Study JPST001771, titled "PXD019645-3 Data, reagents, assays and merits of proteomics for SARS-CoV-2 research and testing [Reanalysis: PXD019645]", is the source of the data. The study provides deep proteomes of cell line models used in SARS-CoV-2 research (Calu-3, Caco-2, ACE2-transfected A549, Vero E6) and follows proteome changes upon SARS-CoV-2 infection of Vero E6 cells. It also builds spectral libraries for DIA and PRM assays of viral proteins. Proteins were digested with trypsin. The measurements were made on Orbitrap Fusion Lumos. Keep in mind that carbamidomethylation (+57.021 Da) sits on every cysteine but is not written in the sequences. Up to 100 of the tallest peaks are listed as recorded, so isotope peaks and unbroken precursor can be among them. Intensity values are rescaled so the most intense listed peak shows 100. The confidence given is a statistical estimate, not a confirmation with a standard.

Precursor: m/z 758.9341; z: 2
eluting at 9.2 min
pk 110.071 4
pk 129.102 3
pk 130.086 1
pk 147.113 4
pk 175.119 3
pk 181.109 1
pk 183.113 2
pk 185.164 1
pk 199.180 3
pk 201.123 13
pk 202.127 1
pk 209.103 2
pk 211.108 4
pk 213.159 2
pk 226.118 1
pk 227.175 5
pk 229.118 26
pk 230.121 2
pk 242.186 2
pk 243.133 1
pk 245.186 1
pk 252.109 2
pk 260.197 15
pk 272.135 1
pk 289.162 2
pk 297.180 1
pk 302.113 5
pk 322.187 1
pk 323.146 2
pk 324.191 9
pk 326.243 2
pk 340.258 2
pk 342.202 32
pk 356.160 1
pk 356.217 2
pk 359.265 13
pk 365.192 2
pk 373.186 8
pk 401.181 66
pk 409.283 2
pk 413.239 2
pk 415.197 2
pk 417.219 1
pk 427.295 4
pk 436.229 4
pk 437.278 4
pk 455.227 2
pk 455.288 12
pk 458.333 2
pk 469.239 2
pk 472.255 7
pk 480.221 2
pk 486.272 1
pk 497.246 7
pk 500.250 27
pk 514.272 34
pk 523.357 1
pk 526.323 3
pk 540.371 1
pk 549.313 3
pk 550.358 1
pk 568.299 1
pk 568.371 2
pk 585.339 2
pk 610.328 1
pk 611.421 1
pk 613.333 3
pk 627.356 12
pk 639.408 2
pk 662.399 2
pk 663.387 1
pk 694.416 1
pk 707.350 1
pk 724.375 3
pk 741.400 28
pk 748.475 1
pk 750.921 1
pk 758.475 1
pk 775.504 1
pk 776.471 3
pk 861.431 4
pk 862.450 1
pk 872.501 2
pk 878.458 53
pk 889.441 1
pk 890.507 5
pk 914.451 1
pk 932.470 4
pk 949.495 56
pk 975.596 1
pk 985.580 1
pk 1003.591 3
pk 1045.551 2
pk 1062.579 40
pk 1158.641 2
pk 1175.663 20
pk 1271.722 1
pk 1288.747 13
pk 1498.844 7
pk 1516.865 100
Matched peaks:
* 175.119 = y1+ +R
* 289.162 = y2+ +N
* 417.219 = y3+ +Q
* 514.272 = y4+ +P
* 627.356 = y5+ +L
* 741.400 = y6+ +N
* 878.458 = y7+ +H
* 949.495 = y8+ +A
* 1062.579 = y9+ +L
* 1175.663 = y10+ +L
* 1288.747 = y11+ +L
* 694.416 = y12++ +V
* 229.118 = b2+ +EV
* 342.202 = b3+ +L
* 455.288 = b4+ +L
* 568.371 = b5+ +L
* 639.408 = b6+ +A
* 776.471 = b7+ +H
* 890.507 = b8+ +N
* 1003.591 = b9+ +L
* 272.135 = y2-NH3+
* 497.246 = y4-NH3+
* 610.328 = y5-NH3+
* 724.375 = y6-NH3+
* 861.431 = y7-NH3+
* 932.470 = y8-NH3+
* 1045.551 = y9-NH3+
* 1158.641 = y10-NH3+
* 1271.722 = y11-NH3+
* 211.108 = b2-H2O+
* 324.191 = b3-H2O+
* 437.278 = b4-H2O+
* 550.358 = b5-H2O+
* 872.501 = b8-H2O+
* 985.580 = b9-H2O+
* 201.123 = a2+
* 540.371 = a5+
* 748.475 = a7+
* 975.596 = a9+
* 1516.865 = prec+
* 181.109 = internal-AH-CO
* 185.164 = internal-VL-CO
* 199.180 = internal-LL-CO
* 209.103 = internal-AH
* 213.159 = internal-VL
* 226.118 = internal-PQ
* 227.175 = internal-LL
* 252.109 = internal-HN
* 322.187 = internal-LAH
* 323.146 = internal-AHN
* 326.243 = internal-VLL
* 340.258 = internal-LLL
* 365.192 = internal-HNL
* 436.229 = internal-LAHN
* 110.071 = immonium H
* 202.127 = a2+ isotope
* 230.121 = b2+ isotope
Likeliest peptide: EVLLLAHNLPQNR (confidence 99%)
Theoretical neutral mass: 1515.8522 Da | Intensity explained: 73% | Backbone bonds with an ion: 12 of 12